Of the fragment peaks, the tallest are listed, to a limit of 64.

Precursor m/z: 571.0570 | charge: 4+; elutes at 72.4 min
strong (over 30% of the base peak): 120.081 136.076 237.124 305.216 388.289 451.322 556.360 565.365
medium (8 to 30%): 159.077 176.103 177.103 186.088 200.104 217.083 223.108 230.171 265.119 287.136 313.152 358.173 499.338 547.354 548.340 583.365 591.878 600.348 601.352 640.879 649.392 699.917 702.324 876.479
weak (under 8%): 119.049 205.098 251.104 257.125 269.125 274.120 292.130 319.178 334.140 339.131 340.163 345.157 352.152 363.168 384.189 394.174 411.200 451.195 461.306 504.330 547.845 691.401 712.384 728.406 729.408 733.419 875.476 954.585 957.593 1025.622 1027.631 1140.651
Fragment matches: 451.322 y1 +K(tmtpro), 565.365 y2 +N, 499.338 y3^2+ +K(tmtpro), 556.360 y4^2+ +N, 591.878 y5^2+ +A, 649.392 y6^2+ +D, 699.917 y7^2+ +T, 159.077 b2 +TG, 287.136 b3 +Q, 358.173 b4 +A, 547.354 y2-H2O, 548.340 y2-NH3, 547.845 y4-NH3^2+, 583.365 y5-NH3^2+, 640.879 y6-NH3^2+, 691.401 y7-NH3^2+, 269.125 b3-H2O, 340.163 b4-H2O, 411.200 b5-H2O, 702.324 b8-H2O, 177.103 GF-CO internal, 186.088 GQ internal, 200.104 QA internal, 205.098 GF internal, 217.083 TD internal, 223.108 SY-CO internal, 237.124 YT-CO internal, 251.104 SY internal, 257.125 GQA internal, 265.119 YT internal, 274.120 GFS-H2O internal, 292.130 GFS internal, 334.140 SYT-H2O internal, 352.152 SYT internal, 363.168 AGFS internal, 733.419 DANK(tmtpro) internal, 120.081 imm(F), 136.076 imm(Y), 305.216 whole tag
Best match: TGQAAGFSYTDANK(tmtpro)NK(tmtpro) - very high
Modified residues: a TMTpro tag on K14 and a TMTpro tag on K16
Formula: C87[13C]14H159N23[15N]4O32
Mass error: -0.3 ppm
Explained intensity: 75%
Cleavages seen: 10 of 15
Taxon: Mus musculus
Measured neutral mass: 2280.199 Da
Stretches of unproven order: T1-G2, A5-Y9

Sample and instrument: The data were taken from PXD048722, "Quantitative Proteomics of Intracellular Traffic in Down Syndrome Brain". The origin of the sample is Mus musculus. For digestion, trypsin was used. Spectra from Orbitrap Fusion.